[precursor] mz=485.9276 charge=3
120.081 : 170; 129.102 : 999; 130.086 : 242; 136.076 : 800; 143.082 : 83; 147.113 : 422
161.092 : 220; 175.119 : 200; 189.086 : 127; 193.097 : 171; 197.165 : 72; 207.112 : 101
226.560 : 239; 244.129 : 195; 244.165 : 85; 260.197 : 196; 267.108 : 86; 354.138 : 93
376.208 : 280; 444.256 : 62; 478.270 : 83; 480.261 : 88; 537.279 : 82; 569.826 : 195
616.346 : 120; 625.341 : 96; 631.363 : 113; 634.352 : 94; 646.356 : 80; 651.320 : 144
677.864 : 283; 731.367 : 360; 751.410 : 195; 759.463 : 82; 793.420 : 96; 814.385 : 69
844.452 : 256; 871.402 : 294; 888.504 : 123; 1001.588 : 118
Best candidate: TSEHLEKEELLK, near certain
Mods: none | Formula: C63H106N16O23 | Calculated monoisotopic mass: 1454.7617 Da | Precursor mass error: -0.5 ppm | Cleavages seen: 9 of 11 | Protein: Phosphoglycerate dehydrogenase-like oxidoreductase (Ferpe_0341, H9UAD9) | Position in protein: 26-37 | Organism: Fervidobacterium pennivorans | Neutral mass: 1454.761 Da | Peptide ends: one end was not made by the enzyme | Stretches of unproven order: E8-L10
Fragment annotation:
129.102,y1-H2O
130.086,y1-NH3
147.113,y1
161.092,a2
189.086,b2
260.197,y2
354.138,internal-SEH
569.826,y9^2+
625.341,y10-H2O^2+
631.363,y5
634.352,y10^2+
677.864,y11^2+
759.463,y6
888.504,y7
1001.588,y8

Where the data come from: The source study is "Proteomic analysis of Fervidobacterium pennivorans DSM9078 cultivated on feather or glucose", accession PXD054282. The sample material stems from Fervidobacterium pennivorans DSM 9078. Sample conditions: strain: DSM 9078; genome: CP003260. The sample was digested using trypsin. Acquisition instrument: Orbitrap Exploris 480.